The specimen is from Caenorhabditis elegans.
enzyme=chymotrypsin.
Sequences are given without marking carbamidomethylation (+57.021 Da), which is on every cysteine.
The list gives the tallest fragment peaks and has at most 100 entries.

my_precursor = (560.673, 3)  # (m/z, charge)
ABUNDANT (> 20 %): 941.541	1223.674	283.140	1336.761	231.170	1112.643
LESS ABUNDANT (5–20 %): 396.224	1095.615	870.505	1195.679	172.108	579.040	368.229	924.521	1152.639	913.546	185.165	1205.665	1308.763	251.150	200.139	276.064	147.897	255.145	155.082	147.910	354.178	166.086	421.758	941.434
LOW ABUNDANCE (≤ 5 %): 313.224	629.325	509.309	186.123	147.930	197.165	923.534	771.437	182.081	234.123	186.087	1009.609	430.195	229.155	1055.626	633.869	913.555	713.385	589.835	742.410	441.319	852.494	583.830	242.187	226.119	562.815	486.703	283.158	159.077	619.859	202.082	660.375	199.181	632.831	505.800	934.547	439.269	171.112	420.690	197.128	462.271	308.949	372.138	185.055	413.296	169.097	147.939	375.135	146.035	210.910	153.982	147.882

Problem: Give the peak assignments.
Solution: {"y2 +VL": 231.170, "b2 +KA": 200.139, "b3 +L": 313.224, "b4 +K": 441.319, "b7 +ESN": 771.437, "b8 +V": 870.505, "b9 +A": 941.541, "b11 +PG": 1095.615, "b12 +Q": 1223.674, "b13 +I": 1336.761, "b8-H2O": 852.494, "b9-H2O": 923.534, "b9-NH3": 924.521, "b9-H2O^2+": 462.271, "b12-H2O": 1205.665, "b13-NH3^2+": 660.375, "a9": 913.546, "a12": 1195.679, "a13": 1308.763, "int PG": 155.082, "int AP": 169.097, "int VA": 171.112, "int GQ": 186.087, "int SN": 202.082, "int APG": 226.119, "int LK": 242.187, "int PGQ": 283.140, "int APGQ": 354.178, "int PGQI": 396.224, "int ESNV": 430.195, "int PGQII": 509.309}

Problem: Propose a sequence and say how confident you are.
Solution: KALKESNVAPGQIIVL
Confidence in the match: confident

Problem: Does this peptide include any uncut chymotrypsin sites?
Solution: Total missed: 1 (after L3).